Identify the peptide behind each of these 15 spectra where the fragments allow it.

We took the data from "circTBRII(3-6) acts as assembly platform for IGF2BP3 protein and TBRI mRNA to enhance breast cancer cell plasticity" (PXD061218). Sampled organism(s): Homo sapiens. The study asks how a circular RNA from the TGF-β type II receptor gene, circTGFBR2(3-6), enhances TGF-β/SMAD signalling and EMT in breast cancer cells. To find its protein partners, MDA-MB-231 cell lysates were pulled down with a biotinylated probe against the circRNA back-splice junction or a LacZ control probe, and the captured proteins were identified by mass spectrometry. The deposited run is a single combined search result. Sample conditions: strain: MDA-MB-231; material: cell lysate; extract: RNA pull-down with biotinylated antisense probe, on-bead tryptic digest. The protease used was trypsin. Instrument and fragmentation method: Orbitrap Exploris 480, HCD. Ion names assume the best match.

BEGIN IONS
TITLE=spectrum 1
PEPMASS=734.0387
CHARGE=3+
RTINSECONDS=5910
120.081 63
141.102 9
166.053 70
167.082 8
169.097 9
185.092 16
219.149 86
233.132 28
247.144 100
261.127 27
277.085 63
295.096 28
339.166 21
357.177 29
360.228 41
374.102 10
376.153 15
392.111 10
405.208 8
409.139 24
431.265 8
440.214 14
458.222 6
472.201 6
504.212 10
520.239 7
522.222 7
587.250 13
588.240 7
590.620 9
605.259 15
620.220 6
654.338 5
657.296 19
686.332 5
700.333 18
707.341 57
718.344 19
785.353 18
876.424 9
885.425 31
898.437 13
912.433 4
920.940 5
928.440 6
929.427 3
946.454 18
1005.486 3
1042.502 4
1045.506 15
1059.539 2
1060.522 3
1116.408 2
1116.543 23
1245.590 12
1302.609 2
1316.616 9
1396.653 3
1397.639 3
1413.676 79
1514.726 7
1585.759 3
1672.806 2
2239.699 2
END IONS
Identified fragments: 405.208 is y3 +ETR | 520.239 is y4 +D | 657.296 is y5 +H | 785.353 is y6 +Q | 898.437 is y7 +I | 1045.506 is y8 +F | 1116.543 is y9 +A | 1245.590 is y10 +E | 1316.616 is y11 +A | 1413.676 is y12 +P | 707.341 is y12^2+ | 1514.726 is y13 +T | 1585.759 is y14 +A | 1672.806 is y15 +S | 885.425 is y16^2+ +P | 920.940 is y17^2+ +A | 247.144 is b2 +FV | 360.228 is b3 +L | 431.265 is b4 +A | 1396.653 is y12-NH3 | 876.424 is y16-H2O^2+ | 912.433 is y17-NH3^2+ | 219.149 is a2 | 141.102 is internal AP-CO | 167.082 is internal PS-H2O | 169.097 is internal AP | 185.092 is internal PS | 357.177 is internal PSAT | 120.081 is F immonium
Best candidate: FVLAPSATPAEAFIQHDETR
Reliability: 0.99
Lower-ranked matches: none found
Organism: Homo sapiens | Observed mass: 2199.094 Da

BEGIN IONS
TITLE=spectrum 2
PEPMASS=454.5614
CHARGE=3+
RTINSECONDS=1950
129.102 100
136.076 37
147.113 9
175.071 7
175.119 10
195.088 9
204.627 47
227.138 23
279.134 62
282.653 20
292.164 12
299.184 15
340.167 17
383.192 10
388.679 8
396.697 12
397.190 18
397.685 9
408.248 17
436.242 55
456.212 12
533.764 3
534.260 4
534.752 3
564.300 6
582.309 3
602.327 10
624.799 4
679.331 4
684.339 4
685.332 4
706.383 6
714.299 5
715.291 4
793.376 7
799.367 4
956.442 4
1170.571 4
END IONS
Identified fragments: 175.119 is y1 +R | 582.309 is y4 +MLY | 679.331 is b6 | 340.167 is b6^2+ | 456.212 is b8^2+ +TM | 564.300 is y4-H2O | 136.076 is Y immonium
Best candidate: KAGM[+15.9949]QFTMLYR
Reliability: 0.90
Lower-ranked matches: none found
Organism: Homo sapiens | Observed mass: 1360.662 Da

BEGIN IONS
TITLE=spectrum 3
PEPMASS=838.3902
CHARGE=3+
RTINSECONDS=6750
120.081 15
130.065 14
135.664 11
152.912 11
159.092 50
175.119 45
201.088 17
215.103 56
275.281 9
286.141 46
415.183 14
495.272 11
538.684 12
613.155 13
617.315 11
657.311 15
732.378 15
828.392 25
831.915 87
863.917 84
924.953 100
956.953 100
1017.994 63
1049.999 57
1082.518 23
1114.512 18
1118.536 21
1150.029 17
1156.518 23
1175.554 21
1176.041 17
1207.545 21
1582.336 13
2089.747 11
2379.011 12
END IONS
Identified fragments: 175.119 is y1 +R | 1156.518 is y9 | 828.392 is y13^2+ | 863.917 is y14^2+ +A | 956.953 is y15^2+ +W | 1049.999 is y16^2+ +W | 1114.512 is y17^2+ +E | 1150.029 is y18^2+ +A | 1207.545 is y19^2+ +D | 215.103 is b2 +VD | 286.141 is b3 +A | 415.183 is b4 +E | 831.915 is y14-CH4SO^2+ | 924.953 is y15-CH4SO^2+ | 1017.994 is y16-CH4SO^2+ | 1082.518 is y17-CH4SO^2+ | 1175.554 is y19-CH4SO^2+ | 201.088 is internal AE | 120.081 is F immonium | 159.092 is W immonium
Best candidate: VDAEWWAETLRPYQSPFM[+15.9949]DR
Reliability: 0.90
Lower-ranked matches: none found
Organism: Homo sapiens | Observed mass: 2512.149 Da

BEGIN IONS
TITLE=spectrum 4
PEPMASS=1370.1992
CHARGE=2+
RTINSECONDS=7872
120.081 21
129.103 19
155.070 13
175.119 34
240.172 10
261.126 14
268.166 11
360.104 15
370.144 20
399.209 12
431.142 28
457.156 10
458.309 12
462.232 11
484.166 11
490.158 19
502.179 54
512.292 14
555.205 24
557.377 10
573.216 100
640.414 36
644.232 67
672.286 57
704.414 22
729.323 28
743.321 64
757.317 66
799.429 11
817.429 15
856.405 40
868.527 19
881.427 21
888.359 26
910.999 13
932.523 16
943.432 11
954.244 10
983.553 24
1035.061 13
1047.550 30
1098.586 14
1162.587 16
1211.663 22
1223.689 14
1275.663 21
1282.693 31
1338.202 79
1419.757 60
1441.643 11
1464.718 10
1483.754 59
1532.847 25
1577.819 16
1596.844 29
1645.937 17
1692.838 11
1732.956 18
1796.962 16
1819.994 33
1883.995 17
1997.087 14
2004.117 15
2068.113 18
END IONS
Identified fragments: 175.119 is y1 +R | 458.309 is y4 +AIV | 557.377 is y5 +V | 704.414 is y6 +M[+15.9949] | 932.523 is y8 +LD | 1047.550 is y9 +D | 1162.587 is y10 +D | 1275.663 is y11 +L | 1483.754 is y13 +HA | 1596.844 is y14 +I | 1796.962 is y16 +SL | 1883.995 is y17 +S | 1997.087 is y18 +L | 2068.113 is y19 +A | 360.104 is b3 +DDE | 431.142 is b4 +A | 502.179 is b5 +A | 573.216 is b6 +A | 672.286 is b7 +V | 743.321 is b8 +A | 856.405 is b9 +L | 943.432 is b10 +S | 1577.819 is b16 | 1692.838 is b17 +D | 640.414 is y6-CH4SO | 868.527 is y8-CH4SO | 983.553 is y9-CH4SO | 1098.586 is y10-CH4SO | 1211.663 is y11-CH4SO | 1282.693 is y12-CH4SO | 1419.757 is y13-CH4SO | 1532.847 is y14-CH4SO | 1645.937 is y15-CH4SO | 1732.956 is y16-CH4SO | 1819.994 is y17-CH4SO | 2004.117 is y19-CH4SO | 484.166 is b5-H2O | 555.205 is b6-H2O | 1338.202 is prec-CH4SO^2+
Best candidate: DDEAAAVALSSLIHALDDLDM[+15.9949]VAIVR
Reliability: 0.99
Lower-ranked matches: none found
Organism: Homo sapiens | Observed mass: 2738.384 Da

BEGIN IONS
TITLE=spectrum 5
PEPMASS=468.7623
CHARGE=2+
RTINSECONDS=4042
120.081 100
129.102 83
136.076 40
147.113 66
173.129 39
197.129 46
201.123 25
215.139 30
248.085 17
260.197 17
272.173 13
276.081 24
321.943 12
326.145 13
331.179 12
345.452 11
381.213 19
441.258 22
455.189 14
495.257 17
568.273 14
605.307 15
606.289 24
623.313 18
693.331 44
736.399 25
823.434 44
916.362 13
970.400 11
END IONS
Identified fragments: 147.113 is y1 +K | 381.213 is y3 +FS | 495.257 is y4 +N | 623.313 is y5 +Q | 736.399 is y6 +I | 823.434 is y7 +S | 201.123 is b2 +LS | 129.102 is y1-H2O | 605.307 is y5-H2O | 606.289 is y5-NH3 | 173.129 is a2 | 120.081 is F immonium
Best candidate: LSIQNFSK
Reliability: 0.99
Lower-ranked matches: none found
Organism: Homo sapiens | Observed mass: 935.510 Da

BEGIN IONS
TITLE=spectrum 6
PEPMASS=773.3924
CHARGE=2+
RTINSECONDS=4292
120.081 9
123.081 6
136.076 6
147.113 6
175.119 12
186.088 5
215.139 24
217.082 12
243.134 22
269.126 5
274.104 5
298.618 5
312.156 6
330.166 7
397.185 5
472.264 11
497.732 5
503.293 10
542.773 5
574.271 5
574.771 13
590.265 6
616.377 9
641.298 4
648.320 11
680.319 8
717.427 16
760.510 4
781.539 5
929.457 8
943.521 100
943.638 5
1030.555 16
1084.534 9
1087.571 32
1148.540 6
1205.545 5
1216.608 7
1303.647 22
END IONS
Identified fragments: 175.119 is y1 +R | 503.293 is y4 +TNL | 616.377 is y5 +L | 717.427 is y6 +T | 943.521 is y8 +PE | 472.264 is y8^2+ | 1030.555 is y9 +S | 1087.571 is y10 +G | 1216.608 is y11 +E | 1303.647 is y12 +S | 243.134 is b2 +LE | 330.166 is b3 +S | 312.156 is b3-H2O | 215.139 is a2 | 217.082 is internal ES | 274.104 is internal SEG
Best candidate: LESEGSPETLTNLR
Reliability: 0.99
Lower-ranked matches: none found
Organism: Homo sapiens | Observed mass: 1544.770 Da

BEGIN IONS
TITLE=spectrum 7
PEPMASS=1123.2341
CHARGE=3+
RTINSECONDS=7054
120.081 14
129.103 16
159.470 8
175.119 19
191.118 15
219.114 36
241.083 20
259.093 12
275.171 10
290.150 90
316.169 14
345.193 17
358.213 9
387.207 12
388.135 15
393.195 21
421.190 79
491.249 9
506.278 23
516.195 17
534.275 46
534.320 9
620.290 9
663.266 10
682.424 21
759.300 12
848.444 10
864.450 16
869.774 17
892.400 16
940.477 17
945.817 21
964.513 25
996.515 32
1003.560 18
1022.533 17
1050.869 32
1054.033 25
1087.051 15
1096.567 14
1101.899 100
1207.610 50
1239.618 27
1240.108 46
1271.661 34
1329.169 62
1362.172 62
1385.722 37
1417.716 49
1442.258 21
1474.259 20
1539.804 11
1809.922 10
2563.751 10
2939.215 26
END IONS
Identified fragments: 175.119 is y1 +R | 682.424 is y6 | 534.320 is y10^2+ | 996.515 is y19^2+ | 1054.033 is y20^2+ +D | 1239.618 is y23^2+ +LEE | 1417.716 is y26^2+ +IDK | 1474.259 is y27^2+ +I | 219.114 is b2 +AF | 290.150 is b3 +A | 421.190 is b4 +M | 534.275 is b5 +I | 1003.560 is b9 | 964.513 is y19-CH4SO^2+ | 1207.610 is y23-CH4SO^2+ | 1385.722 is y26-CH4SO^2+ | 1442.258 is y27-CH4SO^2+ | 191.118 is a2 | 393.195 is a4 | 506.278 is a5 | 1101.899 is prec-CH4SO^3+ | 316.169 is internal AMI | 120.081 is F immonium
Best candidate: AFAMIIDKLEEDISSSM[+15.9949]TNSTAASRPPVTLR
Reliability: 0.90
Lower-ranked matches: none found
Organism: Homo sapiens | Observed mass: 3366.680 Da

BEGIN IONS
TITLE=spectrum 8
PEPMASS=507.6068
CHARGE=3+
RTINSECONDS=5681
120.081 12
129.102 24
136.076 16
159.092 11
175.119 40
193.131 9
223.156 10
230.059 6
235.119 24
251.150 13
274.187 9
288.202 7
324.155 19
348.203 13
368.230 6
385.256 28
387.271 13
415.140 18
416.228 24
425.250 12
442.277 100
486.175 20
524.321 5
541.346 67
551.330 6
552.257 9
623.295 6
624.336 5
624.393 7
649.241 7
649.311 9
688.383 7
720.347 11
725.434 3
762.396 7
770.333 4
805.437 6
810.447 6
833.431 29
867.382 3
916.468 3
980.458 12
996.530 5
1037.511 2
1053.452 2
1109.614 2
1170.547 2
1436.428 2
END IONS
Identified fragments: 175.119 is y1 +R | 288.202 is y2 +L | 385.256 is y3 +P | 193.131 is y3^2+ | 442.277 is y4 +G | 541.346 is y5 +V | 688.383 is y6 +M[+15.9949] | 348.203 is b3 +LPH | 762.396 is b6 +LWD | 833.431 is b7 +A | 980.458 is b8 +M[+15.9949] | 368.230 is y3-NH3 | 425.250 is y4-NH3 | 524.321 is y5-NH3 | 810.447 is y8-CH4SO | 996.530 is y9-CH4SO | 1109.614 is y10-CH4SO | 916.468 is b8-CH4SO | 805.437 is a7 | 223.156 is internal HL-CO | 235.119 is internal PH | 251.150 is internal HL | 552.257 is internal HLWD | 649.311 is internal PHLWD | 720.347 is internal PHLWDA | 159.092 is W immonium
Best candidate: LPHLWDAM[+15.9949]VGPLR
Reliability: 0.99
Lower-ranked matches: none found
Organism: Homo sapiens | Observed mass: 1519.799 Da

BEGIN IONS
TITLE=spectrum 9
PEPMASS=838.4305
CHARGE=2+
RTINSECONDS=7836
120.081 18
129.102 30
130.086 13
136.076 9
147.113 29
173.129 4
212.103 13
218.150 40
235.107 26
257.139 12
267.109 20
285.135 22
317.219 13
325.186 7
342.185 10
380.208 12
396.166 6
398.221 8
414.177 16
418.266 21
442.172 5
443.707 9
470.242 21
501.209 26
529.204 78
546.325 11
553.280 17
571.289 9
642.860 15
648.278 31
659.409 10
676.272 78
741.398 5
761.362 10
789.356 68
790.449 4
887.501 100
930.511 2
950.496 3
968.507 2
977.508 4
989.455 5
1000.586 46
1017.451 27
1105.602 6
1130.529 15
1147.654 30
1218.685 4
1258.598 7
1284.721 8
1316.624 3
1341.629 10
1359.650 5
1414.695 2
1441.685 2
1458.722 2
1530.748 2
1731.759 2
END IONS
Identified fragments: 147.113 is y1 +K | 317.219 is y3 +AV | 1000.586 is y10 | 1147.654 is y11 +F | 529.204 is b4 | 676.272 is b5 +F | 1359.650 is b12 | 129.102 is y1-H2O | 130.086 is y1-NH3 | 1341.629 is b12-H2O | 120.081 is F immonium | 136.076 is Y immonium
Best candidate: FYAM[+15.9949]FAAAENKVAVK
Reliability: 0.80
Lower-ranked matches: FYAM[+15.9949]FAAAENKVVAK (0.05)
These differ by one swap of neighbours.
Observed mass: 1674.846 Da

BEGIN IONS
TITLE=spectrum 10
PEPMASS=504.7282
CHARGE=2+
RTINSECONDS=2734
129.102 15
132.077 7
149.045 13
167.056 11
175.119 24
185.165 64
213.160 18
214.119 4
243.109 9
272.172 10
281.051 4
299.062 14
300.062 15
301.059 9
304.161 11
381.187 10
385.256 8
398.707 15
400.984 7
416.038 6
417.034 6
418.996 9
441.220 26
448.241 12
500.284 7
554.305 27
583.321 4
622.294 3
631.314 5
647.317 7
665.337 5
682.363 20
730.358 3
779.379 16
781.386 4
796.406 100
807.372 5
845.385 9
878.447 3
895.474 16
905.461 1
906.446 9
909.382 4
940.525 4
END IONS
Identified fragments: 175.119 is y1 +R | 272.172 is y2 +P | 385.256 is y3 +L | 500.284 is y4 +D | 647.317 is y5 +M[+15.9949] | 909.382 is y7 +DM[+15.9949] | 583.321 is y5-CH4SO | 730.358 is y6-CH4SO | 845.385 is y7-CH4SO
Best candidate: VDM[+15.9949]M[+15.9949]DLPR
Reliability: 0.90
Lower-ranked matches: none found
Organism: Homo sapiens | Observed mass: 1007.442 Da

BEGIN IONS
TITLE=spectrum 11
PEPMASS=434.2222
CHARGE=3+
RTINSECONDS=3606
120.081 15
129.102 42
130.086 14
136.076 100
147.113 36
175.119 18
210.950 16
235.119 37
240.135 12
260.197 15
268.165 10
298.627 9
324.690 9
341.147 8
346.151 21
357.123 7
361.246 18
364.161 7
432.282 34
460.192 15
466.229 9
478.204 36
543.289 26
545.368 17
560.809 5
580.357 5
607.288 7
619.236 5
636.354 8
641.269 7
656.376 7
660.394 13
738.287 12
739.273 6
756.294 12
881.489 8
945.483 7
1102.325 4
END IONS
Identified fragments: 147.113 is y1 +K | 260.197 is y2 +L | 361.246 is y3 +T | 432.282 is y4 +A | 545.368 is y5 +L | 660.394 is y6 +D | 235.119 is b2 +HP | 364.161 is b3 +E | 478.204 is b4 +N | 641.269 is b5 +Y | 756.294 is b6 +D | 129.102 is y1-H2O | 130.086 is y1-NH3 | 346.151 is b3-H2O | 460.192 is b4-H2O | 738.287 is b6-H2O | 739.273 is b6-NH3 | 341.147 is internal PEN | 619.236 is internal PENYD | 136.076 is Y immonium
Best candidate: HPENYDLATLK
Reliability: 0.99
Lower-ranked matches: none found
Observed mass: 1299.645 Da

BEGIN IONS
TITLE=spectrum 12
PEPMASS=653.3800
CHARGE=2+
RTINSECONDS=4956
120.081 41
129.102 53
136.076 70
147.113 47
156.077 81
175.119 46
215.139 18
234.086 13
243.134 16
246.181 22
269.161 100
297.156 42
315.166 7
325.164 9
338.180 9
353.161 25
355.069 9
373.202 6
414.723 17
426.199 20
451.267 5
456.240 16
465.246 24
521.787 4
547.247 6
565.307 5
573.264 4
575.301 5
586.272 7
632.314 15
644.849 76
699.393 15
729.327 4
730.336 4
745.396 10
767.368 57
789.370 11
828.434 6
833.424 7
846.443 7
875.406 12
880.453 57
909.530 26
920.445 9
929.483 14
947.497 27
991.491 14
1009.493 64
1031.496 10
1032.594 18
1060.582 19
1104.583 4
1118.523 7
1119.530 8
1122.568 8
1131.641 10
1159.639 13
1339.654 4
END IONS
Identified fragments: 147.113 is y1 +K | 246.181 is y2 +V | 632.314 is b6 | 745.396 is b7 +L | 373.202 is b7^2+ | 846.443 is b8 +T | 947.497 is b9 +T | 1060.582 is b10 +I | 1159.639 is b11 +V | 129.102 is y1-H2O | 1131.641 is y11-H2O | 828.434 is b8-H2O | 414.723 is b8-H2O^2+ | 929.483 is b9-H2O | 465.246 is b9-H2O^2+ | 521.787 is b10-H2O^2+ | 120.081 is F immonium
Best candidate: RGAEFALTTIVK
Reliability: 0.99
Lower-ranked matches: none found
Organism: Homo sapiens | Observed mass: 1304.745 Da

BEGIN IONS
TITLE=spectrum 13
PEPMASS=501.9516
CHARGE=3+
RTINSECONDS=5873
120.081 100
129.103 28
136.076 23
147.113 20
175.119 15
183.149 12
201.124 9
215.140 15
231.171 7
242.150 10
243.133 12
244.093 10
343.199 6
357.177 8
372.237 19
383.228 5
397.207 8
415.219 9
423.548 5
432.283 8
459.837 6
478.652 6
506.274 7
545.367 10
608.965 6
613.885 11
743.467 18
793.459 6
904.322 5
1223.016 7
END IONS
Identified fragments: 147.113 is y1 +K | 432.283 is y4 +ATL | 545.367 is y5 +L | 743.467 is y7 +PT | 372.237 is y7^2+ | 242.150 is b2 +LQ | 343.199 is b3 +T | 129.103 is y1-H2O | 215.140 is internal TL | 383.228 is internal PTLA | 120.081 is F immonium
Best candidate: LQTPSSFPTLATLK
Reliability: 0.90
Lower-ranked matches: none found
Organism: Homo sapiens | Observed mass: 1502.833 Da

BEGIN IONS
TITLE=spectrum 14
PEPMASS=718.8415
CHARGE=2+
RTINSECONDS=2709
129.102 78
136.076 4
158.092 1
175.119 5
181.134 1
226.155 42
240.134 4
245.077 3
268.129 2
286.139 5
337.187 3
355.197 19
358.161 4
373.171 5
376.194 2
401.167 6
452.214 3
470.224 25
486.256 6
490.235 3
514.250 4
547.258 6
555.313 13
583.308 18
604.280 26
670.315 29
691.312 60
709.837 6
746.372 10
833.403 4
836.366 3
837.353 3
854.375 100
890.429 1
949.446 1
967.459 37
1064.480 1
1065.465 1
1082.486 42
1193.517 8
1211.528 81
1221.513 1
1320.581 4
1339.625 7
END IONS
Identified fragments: 175.119 is y1 +R | 490.235 is y6 | 547.258 is y7 +G | 604.280 is y8 +G | 833.403 is b6 | 890.429 is b7 +G | 158.092 is y1-NH3 | 709.837 is prec-H2O^2+
Best candidate: RPEFM[+15.9949]RGGGSGGGR
Reliability: 0.90
Lower-ranked matches: none found
Organism: Homo sapiens | Observed mass: 1435.668 Da

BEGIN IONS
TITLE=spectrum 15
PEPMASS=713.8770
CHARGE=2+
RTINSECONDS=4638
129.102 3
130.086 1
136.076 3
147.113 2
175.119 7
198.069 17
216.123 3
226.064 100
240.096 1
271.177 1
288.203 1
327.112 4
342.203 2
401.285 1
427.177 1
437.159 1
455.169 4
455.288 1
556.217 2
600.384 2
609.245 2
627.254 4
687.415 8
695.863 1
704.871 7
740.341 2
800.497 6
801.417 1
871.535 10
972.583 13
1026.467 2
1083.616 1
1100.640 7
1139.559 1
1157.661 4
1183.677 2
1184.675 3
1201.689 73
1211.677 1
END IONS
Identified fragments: 175.119 is y1 +R | 288.203 is y2 +I | 800.497 is y6 | 871.535 is y7 +A | 556.217 is b5 | 627.254 is b6 +A | 1139.559 is b10 | 271.177 is y2-NH3 | 609.245 is b6-H2O | 704.871 is prec-H2O^2+
Best candidate: DPDEVARLWGIR
Reliability: 0.90
Lower-ranked matches: none found
Organism: Homo sapiens | Observed mass: 1425.739 Da